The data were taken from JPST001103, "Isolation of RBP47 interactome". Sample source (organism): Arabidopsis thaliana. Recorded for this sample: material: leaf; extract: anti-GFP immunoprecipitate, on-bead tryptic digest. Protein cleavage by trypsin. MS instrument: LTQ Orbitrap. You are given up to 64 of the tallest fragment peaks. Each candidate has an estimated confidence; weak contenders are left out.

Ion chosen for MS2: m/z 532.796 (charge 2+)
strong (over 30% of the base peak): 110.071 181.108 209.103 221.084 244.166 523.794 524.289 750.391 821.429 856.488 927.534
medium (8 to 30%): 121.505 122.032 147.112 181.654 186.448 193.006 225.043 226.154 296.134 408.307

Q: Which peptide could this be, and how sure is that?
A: HASVVGQAAPK, very strong

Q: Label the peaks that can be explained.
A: H immonium (110.071), y1 (147.112), a2 (181.108), b2 (209.103), y2-H2O (226.154), y2 (244.166), b3 (296.134), prec-H2O^2+ (523.794), prec-NH3^2+ (524.289), b8 (750.391), b9 (821.429), y9 (856.488), y10 (927.534)

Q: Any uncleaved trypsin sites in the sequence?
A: None were missed.

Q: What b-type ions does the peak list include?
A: b2, b3, b8 and b9.

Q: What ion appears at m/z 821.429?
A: m/z 821.429 is due to b9, that is, the first 9 residues (HASVVGQAA), charge 1+.

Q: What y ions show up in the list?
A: y1, y2, y9 and y10.